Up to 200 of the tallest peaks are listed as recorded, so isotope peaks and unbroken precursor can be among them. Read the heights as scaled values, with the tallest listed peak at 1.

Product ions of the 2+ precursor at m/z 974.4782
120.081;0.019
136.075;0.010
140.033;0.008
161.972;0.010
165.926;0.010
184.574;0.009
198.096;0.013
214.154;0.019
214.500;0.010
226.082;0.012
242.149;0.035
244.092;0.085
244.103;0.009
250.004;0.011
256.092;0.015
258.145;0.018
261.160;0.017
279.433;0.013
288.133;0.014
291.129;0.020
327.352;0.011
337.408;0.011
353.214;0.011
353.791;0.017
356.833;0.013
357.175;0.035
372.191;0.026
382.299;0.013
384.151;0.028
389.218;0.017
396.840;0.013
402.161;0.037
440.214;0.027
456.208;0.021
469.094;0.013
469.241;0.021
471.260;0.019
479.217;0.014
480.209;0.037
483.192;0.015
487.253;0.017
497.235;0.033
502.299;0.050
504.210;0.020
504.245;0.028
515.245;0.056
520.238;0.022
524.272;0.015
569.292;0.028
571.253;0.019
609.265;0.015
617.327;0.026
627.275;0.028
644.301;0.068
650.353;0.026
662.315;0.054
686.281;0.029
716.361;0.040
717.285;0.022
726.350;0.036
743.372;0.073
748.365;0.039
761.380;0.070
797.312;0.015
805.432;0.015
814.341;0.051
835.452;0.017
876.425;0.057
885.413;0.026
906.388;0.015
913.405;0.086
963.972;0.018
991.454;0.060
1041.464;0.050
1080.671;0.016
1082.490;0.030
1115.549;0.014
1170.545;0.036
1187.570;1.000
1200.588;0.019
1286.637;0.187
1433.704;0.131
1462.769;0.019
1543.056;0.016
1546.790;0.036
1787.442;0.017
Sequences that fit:
- GTDQLFVPVDQMDQVQK - 0.99
Modified residues: none
Chemical formula: C84H134N22O29S
Theoretical neutral mass: 1946.9408 Da
Matched intensity: 70%
Backbone bonds with an ion: 9 of 16
From protein: Transcription-repair-coupling factor (mfd, Q99WA0)
Residues: 533-549
Taxon: Staphylococcus aureus
Measured neutral mass: 1946.942 Da
Explained peaks:
imm(F)	120.081
internal QL-CO	214.154
internal QL	242.149
internal DQ	244.092
b3-H2O	256.092
y2-NH3	258.145
internal LF	261.160
internal DQL	357.175
b4-H2O	384.151
internal QLF	389.218
b4	402.161
internal PVDQ	440.214
a5	487.253
b5-H2O	497.235
y4	502.299
internal DQLF	504.245
b5	515.245
internal PVDQM	571.253
y5	617.327
b6-H2O	644.301
b6	662.315
internal PVDQMD	686.281
b7-H2O	743.372
y6	748.365
b7	761.380
y7	876.425
y8	991.454
y10-NH3	1170.545
y10	1187.570
b11	1200.588
y11	1286.637
y12	1433.704
y13	1546.790

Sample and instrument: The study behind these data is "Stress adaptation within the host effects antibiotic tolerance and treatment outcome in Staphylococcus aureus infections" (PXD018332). The sample analysed here came from Staphylococcus aureus. Cleaved with trypsin. The instrument used was Q Exactive.